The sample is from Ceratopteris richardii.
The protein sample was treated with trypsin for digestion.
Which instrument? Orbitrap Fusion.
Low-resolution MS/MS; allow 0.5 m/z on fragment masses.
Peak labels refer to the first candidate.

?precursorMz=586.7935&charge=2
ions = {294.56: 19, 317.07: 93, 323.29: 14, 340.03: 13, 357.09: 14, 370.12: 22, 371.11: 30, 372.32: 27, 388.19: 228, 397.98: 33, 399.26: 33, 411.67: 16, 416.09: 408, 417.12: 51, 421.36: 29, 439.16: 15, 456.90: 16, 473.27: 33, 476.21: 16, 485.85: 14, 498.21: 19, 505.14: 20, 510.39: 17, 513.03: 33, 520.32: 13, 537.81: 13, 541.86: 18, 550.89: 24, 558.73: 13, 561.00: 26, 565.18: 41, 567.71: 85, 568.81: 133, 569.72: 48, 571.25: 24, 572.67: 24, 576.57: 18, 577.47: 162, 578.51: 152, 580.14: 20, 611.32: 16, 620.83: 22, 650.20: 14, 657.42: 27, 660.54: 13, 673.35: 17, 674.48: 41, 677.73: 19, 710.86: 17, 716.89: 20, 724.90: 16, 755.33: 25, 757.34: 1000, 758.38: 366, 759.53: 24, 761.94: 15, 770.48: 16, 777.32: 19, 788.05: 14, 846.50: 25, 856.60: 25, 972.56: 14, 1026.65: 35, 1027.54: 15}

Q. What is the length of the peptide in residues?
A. Length: 11 residues.

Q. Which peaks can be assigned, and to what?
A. y7 = 757.34 | y8 +V = 856.60 | b3 +SDN = 317.07 | b4 +V = 416.09 | b5 +P = 513.03 | b4-H2O = 397.98 | b4-NH3 = 399.26 | a4 = 388.19 | precursor-H2O²⁺ = 577.47 | b4 iso1 = 417.12 | y7 iso1 = 758.38

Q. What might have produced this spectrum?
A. SDNVPGEDIVK (secure)